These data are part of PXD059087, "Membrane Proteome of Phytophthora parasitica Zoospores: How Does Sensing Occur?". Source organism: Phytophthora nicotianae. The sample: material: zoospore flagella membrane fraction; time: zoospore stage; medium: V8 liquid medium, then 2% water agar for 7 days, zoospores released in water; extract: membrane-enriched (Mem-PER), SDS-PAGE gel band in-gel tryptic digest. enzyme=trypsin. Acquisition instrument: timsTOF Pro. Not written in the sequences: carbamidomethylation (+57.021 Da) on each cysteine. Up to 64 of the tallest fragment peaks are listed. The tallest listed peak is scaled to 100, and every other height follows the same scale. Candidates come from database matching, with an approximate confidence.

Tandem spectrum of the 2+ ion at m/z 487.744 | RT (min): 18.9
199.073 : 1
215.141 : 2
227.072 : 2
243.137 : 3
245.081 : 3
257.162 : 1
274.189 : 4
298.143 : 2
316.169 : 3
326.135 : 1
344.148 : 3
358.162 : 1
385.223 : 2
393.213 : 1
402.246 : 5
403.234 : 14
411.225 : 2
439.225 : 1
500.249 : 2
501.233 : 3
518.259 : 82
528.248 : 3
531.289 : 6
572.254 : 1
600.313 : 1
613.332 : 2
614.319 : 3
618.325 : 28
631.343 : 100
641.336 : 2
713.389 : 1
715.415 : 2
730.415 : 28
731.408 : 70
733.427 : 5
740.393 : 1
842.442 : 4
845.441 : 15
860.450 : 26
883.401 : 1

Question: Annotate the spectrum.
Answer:
m/z 274.189: y2
m/z 403.234: y3
m/z 518.259: y4
m/z 631.343: y5
m/z 730.415: y6
m/z 845.441: y7
m/z 245.081: b2
m/z 344.148: b3
m/z 572.254: b5
m/z 257.162: y2-NH3
m/z 385.223: y3-H2O
m/z 500.249: y4-H2O
m/z 501.233: y4-NH3
m/z 613.332: y5-H2O
m/z 614.319: y5-NH3
m/z 713.389: y6-NH3
m/z 227.072: b2-H2O
m/z 326.135: b3-H2O
m/z 439.225: b4-H2O
m/z 358.162: internal-IDE

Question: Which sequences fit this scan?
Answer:
1. EDVIDEVR, confident
Likely interfering peptide: IEISELNR/2 at m/z 487.27, with b2 243.137, y3 402.246, y4 531.289, y5 618.325, y6 731.408, y7 860.450